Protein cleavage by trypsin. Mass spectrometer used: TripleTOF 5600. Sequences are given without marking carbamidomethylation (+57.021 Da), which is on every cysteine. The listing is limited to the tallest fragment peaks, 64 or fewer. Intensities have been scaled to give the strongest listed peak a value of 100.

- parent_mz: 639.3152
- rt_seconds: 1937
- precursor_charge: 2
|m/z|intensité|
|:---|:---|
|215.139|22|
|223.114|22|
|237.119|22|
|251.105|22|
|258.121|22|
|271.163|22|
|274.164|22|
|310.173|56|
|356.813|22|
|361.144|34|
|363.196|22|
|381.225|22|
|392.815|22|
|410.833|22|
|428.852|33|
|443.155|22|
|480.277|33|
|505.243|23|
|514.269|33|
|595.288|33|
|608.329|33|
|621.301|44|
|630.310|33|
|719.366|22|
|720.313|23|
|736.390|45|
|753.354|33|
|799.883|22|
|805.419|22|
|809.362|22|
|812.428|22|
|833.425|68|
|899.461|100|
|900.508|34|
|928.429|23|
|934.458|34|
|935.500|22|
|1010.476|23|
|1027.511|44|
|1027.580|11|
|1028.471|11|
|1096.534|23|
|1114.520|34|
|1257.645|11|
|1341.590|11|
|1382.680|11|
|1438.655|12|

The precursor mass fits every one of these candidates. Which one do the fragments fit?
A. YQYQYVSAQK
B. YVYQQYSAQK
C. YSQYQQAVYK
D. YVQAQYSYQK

Candidate C, YSQYQQAVYK. The b and y ions that match come to 0 for A, 0 for B, 8 for C and 1 for D.

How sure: 99%
Identified fragments: b2 251.105, y2 310.173, b3-H2O 361.144, y4 480.277, y8++ 514.269, y5 608.329, precursor-H2O++ 630.310, y6-NH3 719.366, y6 736.390, y7 899.461, y8-NH3 1010.476, y8 1027.511, y9-H2O 1096.534